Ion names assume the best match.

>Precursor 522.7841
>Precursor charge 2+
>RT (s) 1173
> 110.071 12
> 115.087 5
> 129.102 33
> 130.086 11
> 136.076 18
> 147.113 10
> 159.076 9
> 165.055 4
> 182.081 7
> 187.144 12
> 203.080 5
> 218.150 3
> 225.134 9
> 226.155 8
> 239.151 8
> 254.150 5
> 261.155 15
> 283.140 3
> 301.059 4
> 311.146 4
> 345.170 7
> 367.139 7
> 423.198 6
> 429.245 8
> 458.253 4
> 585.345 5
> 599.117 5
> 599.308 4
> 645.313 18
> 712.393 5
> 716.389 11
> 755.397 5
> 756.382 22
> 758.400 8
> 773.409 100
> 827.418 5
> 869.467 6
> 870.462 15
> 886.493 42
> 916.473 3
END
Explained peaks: y1+ = 147.113 | y2+ = 218.150 | y4+ = 429.245 | y5+ = 585.345 | y6+ = 716.389 | y7+ = 773.409 | y8+ = 886.493 | b2+ = 159.076 | b8+ = 827.418 | y1-H2O+ = 129.102 | y1-NH3+ = 130.086 | y7-NH3+ = 756.382 | y8-NH3+ = 869.467 | b3-H2O+ = 254.150 | int. PNA = 283.140 | int. GMR = 345.170 | int. IGMR = 458.253
Interpretation: GTIGMRPNAK
Reliability: 0.99
PTMs: none | Elemental formula: C43H77N15O13S | Mass error: -0.9 ppm | Matched intensity: 60% | Protein match: Protein arginine N-methyltransferase 1 (PRMT1, Q99873) | Taxon: Homo sapiens | Measured neutral mass: 1043.554 Da | Order taken from the database: G1-T2, P7-N8

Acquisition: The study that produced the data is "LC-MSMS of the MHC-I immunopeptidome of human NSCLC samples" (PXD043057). The analysed material came from Homo sapiens. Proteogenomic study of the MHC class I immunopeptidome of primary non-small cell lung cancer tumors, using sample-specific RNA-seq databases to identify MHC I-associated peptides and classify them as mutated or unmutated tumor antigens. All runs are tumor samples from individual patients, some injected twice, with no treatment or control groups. Sample details: material: lung tumor tissue; clinical group: non-small cell lung carcinoma; extract: MHC class I immunoprecipitation (W6/32), eluted peptides. No digest: the peptides were measured without adding a protease. Source instrument: orbitrap.